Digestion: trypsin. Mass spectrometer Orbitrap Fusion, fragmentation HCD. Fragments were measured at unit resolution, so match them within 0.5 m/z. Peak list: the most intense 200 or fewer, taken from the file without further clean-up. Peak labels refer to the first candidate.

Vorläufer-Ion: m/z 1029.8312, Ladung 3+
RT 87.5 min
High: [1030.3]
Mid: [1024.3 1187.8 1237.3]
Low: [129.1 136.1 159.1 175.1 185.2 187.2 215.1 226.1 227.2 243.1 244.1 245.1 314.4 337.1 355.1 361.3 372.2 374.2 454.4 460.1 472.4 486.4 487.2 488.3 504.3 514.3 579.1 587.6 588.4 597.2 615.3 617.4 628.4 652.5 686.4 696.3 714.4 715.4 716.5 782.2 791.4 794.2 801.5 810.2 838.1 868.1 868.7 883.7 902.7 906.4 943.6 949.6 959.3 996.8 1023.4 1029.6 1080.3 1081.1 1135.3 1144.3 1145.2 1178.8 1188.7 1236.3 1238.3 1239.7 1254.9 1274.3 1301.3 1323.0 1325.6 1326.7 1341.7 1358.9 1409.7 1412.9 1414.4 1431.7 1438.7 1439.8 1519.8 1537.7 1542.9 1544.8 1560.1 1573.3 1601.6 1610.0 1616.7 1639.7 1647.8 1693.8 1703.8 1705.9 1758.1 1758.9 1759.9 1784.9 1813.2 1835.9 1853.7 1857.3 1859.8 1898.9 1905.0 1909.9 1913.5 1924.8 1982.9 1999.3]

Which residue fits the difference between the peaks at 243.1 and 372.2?
The difference is 129.1, which corresponds to glutamate (E), residue mass 129.0.

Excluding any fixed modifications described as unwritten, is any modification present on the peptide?
Yes, the peptide carries cyclisation to pyroglutamate on the N-terminus.

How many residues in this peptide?
26 residues.

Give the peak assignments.
175.1 y1+ +R, 617.4 y5+, 652.5 y11++, 838.1 y14++ +LEE, 902.7 y15++ +E, 959.3 y16++ +I, 1023.4 y17++ +E, 1080.3 y18++ +L, 1144.3 y19++ +Q, 1187.8 y20++ +S, 1237.3 y21++ +V, 1301.3 y22++ +K, 868.1 y22+++, 1358.9 y23++ +D, 906.4 y23+++, 243.1 b2+ +(pyro)-QM, 372.2 b3+ +E, 487.2 b4+ +D, 615.3 b5+ +K, 801.5 b7+ +VS, 1236.3 b21++, 226.1 b2-NH3+, 355.1 b3-NH3+, 597.2 b5-H2O+, 696.3 b6-H2O+, 215.1 a2+, 686.4 a6+

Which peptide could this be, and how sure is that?
(pyro)-QMEDKVSQLEIELEEERTNADLLSER (confident)